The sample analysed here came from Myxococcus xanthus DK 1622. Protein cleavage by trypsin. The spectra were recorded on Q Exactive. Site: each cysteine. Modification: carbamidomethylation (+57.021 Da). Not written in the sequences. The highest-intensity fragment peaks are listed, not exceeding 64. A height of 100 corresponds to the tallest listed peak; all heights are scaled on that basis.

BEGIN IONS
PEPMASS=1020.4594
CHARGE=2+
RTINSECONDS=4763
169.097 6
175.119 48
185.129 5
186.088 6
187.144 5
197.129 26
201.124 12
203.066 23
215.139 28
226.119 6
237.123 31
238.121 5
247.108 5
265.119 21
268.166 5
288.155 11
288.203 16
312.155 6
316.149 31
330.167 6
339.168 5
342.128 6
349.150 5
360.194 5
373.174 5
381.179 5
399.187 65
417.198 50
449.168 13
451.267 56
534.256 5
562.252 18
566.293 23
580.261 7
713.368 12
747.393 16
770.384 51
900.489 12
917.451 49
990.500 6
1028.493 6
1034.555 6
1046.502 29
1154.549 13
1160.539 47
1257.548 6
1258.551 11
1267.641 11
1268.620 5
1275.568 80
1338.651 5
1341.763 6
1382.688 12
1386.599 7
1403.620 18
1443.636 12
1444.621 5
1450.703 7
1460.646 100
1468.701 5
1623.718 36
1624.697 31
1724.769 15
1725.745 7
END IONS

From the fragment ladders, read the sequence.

Precursor neutral mass is 2038.904 Da (m/z 1020.4594, charge state 2+).

y ladder from the C-terminus, baseline water + proton = 19.018:
y1 175.119: +156.101 = R
y2 288.203: +113.084 = L/I
y3 451.267: +163.064 = Y
y4 566.293: +115.026 = D
y5 713.368: +147.075 = F
y6 770.384: +57.016 = G
y7 917.451: +147.067 = F
y8 1046.502: +129.051 = E
y9 1160.539: +114.037 = N
y10 1275.568: +115.029 = a gap consistent with D
y11 1403.620: +128.052 = Q
y12 1460.646: +57.026 = G
y13 1623.718: +163.072 = Y
y14 1724.769: +101.051 = T
How far from the last y ion to MH+? 315.14 = an unread stretch

Beginning at a proton (1.007), read the b ions from the N-terminus:
b2 203.066: +202.059 = possibly A + M, or D + S (order not shown)
b3 316.149: +113.083 = L/I
b4 417.198: +101.049 = T
b5 580.261: +163.063 = Y

These singly charged ions give only part of the sequence: <202.059>LTYGQ<115.029>NEFGFDYLR. L is written for L/I.

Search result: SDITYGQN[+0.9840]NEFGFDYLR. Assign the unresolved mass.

202.059 Da is SD, whose residues add up to 202.059.
115.029 Da is N[+0.9840], whose residues add up to 115.027.
Its calculated mass is 2038.891 Da, and the precursor gives 2038.904.

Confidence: probable, 90%
Labelled peaks: 1460.65 -> y12+, 1275.57 -> y10+, 399.19 -> b4-H2O+, 451.27 -> y3+, 770.38 -> y6+, 417.20 -> b4+, 917.45 -> y7+, 175.12 -> y1+, 1160.54 -> y9+, 1623.72 -> y13+, 316.15 -> b3+, 237.12 -> internal TY-CO, 1046.50 -> y8+, 215.14 -> internal IT, 197.13 -> internal IT-H2O, 566.29 -> y4+, 203.07 -> b2+, 265.12 -> internal TY, 562.25 -> b5-H2O+, 1403.62 -> y11+, 288.20 -> y2+, 1724.77 -> y14+, 713.37 -> y5+, 1258.55 -> y10-NH3+, 288.16 -> a3+, 1386.60 -> y11-NH3+, 580.26 -> b5+, 186.09 -> internal GQ, 1257.55 -> y10-H2O+, 312.16 -> internal DIT-H2O, 330.17 -> internal DIT, 1028.49 -> y8-H2O+, 187.14 -> internal IT-CO, 349.15 -> internal YGQ, 247.11 -> internal TY-H2O